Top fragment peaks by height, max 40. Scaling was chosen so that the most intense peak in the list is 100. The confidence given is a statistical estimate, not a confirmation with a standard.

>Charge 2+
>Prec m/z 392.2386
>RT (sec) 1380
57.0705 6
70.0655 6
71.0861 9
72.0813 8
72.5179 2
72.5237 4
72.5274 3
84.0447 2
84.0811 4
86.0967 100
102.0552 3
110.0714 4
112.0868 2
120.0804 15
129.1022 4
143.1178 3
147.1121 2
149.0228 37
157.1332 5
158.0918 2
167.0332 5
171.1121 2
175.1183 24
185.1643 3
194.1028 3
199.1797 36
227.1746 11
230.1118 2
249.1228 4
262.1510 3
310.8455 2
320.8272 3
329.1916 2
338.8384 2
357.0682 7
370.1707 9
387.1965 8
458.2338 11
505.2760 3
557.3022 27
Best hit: LIVAPDR
Chance of being right: 90%
Alternatives: none
PTMs: none
Formula: C35H62N10O10
Theoretical neutral mass: 782.4650 Da
Precursor error: -3.0 ppm
Matched intensity: 64%
Bonds covered: 4 of 6
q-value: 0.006
Protein match: 4-alpha-glucanotransferase (malQ, A0A0K2G9G5)
Residues whose order the peaks leave open: P5-D6
Assignments:
mz,ion
86.0967,Imm-L/I
199.1797,a2
557.3022,y5
175.1183,y1
227.1746,b2
458.2338,y4
370.1707,y3-NH3
72.0813,Imm-V
387.1965,y3
70.0655,Imm-P
143.1178,int. VA-CO
158.0918,y1-NH3
171.1121,int. VA
112.0868,Imm-R-NH3

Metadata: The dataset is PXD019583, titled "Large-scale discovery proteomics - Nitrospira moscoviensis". Derived from Nitrospira moscoviensis. Sample details: run type: fraction series; strain: M-1; genome: NZ_CP011801.1; material: cells; medium: NOB mineral salts medium with nitrite; setting: membrane bioreactor, steady state; extract: soluble protein fraction, high pH reversed-phase fractionated; fraction: high pH fraction 8. Protein cleavage by trypsin. Instrument used: Q Exactive.